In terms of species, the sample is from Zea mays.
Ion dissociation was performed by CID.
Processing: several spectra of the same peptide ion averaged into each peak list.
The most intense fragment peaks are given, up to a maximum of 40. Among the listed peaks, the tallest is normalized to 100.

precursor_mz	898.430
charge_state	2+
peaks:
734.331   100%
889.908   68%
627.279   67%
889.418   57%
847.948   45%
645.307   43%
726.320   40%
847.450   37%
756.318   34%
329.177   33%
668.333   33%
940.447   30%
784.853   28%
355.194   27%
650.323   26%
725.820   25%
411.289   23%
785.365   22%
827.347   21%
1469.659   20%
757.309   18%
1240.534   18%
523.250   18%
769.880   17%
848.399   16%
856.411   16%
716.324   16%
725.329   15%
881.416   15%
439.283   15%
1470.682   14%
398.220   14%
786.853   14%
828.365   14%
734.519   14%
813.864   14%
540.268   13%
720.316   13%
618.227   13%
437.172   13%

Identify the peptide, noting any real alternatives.
1) LGGTPNQSTLAESFMDK [99%]

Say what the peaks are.
329.177 -> b4; 523.250 -> b6-NH3; 540.268 -> b6; 627.279 -> y5; 650.323 -> b7-H2O; 668.333 -> b7; 725.329 -> y13-H2O(2+); 725.820 -> y13-NH3(2+); 726.320 -> y13-NH3(2+) M+1; 734.331 -> y13(2+); 756.318 -> y6; 757.309 -> y6 M+1; 784.853 -> y14(2+); 785.365 -> y14(2+) M+1; 827.347 -> y7; 828.365 -> y7 M+1; 856.411 -> b9; 889.418 -> precursor-H2O(2+); 889.908 -> precursor-NH3(2+); 940.447 -> y8

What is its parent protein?
Sulfite reductase [ferredoxin], chloroplastic (SIR, O23813), residues 566 to 582.

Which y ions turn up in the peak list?
y5, y6, y7, y8, y13 and y14.

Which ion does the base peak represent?
Assignment for m/z 734.331: y13(2+), i.e. the last 13 residues (PNQSTLAESFMDK), charge 2+.

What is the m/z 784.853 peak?
Ion: y14(2+). m/z: 784.853. Corresponds to the last 14 residues (TPNQSTLAESFMDK), charge 2+.